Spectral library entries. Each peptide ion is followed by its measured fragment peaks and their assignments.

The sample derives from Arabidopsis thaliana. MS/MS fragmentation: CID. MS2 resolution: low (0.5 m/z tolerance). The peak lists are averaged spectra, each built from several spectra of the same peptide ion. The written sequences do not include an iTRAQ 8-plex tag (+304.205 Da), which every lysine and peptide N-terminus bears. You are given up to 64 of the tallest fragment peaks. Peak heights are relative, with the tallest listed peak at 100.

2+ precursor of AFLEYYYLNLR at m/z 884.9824
548.5 [5]
636.5 [21] [b3]
678.5 [14] [y5]
737.6 [7] [a4]
752.9 [7]
761.9 [5]
765.5 [24] [b4]
815.4 [6]
841.4 [21] [y6]
871.7 [17]
960.7 [4]
1005.6 [21]
1134.6 [8]
1246.8 [44] [y9]
1247.8 [23] [y9 M+1]
1254.6 [11] [b7]
1393.7 [74] [y10]
1394.8 [34] [y10 M+1]
1461.9 [7]
1464.7 [100] [b9-NH3]
1465.8 [55] [b9-NH3 M+1]
1481.8 [8] [b9]
1509.9 [4]
1546.6 [4]
1550.0 [7]
1594.9 [5] [b10]
ID confidence: secure, 99%

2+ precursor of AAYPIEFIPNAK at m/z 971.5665
376.3 [34] [b1]
447.4 [36] [b2]
451.4 [33] [y1]
582.4 [21] [a3]
610.4 [84] [b3]
611.5 [20] [b3 M+1]
733.6 [100] [y4]
734.7 [30] [y4 M+1]
735.6 [12]
790.5 [17]
820.6 [18] [b5]
893.6 [33]
894.6 [11]
909.6 [15]
918.1 [27]
918.8 [36]
936.8 [11]
937.7 [44]
938.8 [22]
939.8 [20]
940.9 [61]
949.6 [30] [b6]
950.6 [16] [b6 M+1]
953.3 [11]
954.5 [20]
959.7 [15]
961.0 [17]
961.8 [29]
962.8 [16]
993.7 [15] [y6]
994.6 [11] [y6 M+1]
1006.7 [39]
1007.7 [21]
1096.7 [26] [b7]
1097.7 [11] [b7 M+1]
1122.8 [14] [y7]
1136.9 [12]
1149.8 [13]
1209.8 [67] [b8]
1210.7 [43] [b8 M+1]
1211.8 [14]
1230.5 [18]
1231.5 [12]
1304.0 [11]
1332.3 [16]
1333.0 [89] [y9]
1333.9 [57] [y9 M+1]
1334.9 [24]
1492.0 [13] [b11]
1494.1 [11]
1496.2 [26]
1497.0 [15]
1510.0 [13]
1567.0 [17] [y11]
1635.1 [16]
1636.0 [14]
1637.0 [12]
1638.1 [41]
1639.0 [36]
1640.0 [33]
1641.0 [13]
1724.1 [14]
1725.0 [21]
1725.9 [12]
ID confidence: secure, 99%